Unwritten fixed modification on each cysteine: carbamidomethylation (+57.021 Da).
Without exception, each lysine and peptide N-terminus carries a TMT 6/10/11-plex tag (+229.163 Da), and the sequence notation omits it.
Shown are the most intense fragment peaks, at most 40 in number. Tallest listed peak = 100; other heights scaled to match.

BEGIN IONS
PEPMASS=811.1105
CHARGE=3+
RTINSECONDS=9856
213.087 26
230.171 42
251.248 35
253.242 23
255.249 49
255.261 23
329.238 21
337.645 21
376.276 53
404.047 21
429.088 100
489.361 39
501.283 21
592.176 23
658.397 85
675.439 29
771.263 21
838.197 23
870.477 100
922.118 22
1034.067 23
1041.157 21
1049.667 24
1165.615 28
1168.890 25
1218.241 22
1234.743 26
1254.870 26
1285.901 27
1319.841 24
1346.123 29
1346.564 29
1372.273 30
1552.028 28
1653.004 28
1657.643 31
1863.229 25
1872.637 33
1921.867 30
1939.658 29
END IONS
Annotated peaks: 376.276: y(1) +K; 489.361: y(2) +L; 675.439: y(3) +W; 329.238: b(1) +V; 658.397: b(4) +ITD; 870.477: b(6) +PD; 230.171: tag ion
Proposed peptide: VITDPDLLQSSNEDWLK (confidence 0.90)
Theoretical neutral mass: 2430.3048 Da
Explained intensity: 28%
Bonds covered: 6 of 16
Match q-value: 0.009
Organism: Cyprinodon variegatus
Precursor neutral mass: 2430.310 Da

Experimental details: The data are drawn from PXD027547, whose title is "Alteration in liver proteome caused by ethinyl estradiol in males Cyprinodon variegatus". Species: Cyprinodon variegatus. Cleaved with trypsin. The mass spectrometer was LTQ Orbitrap Elite.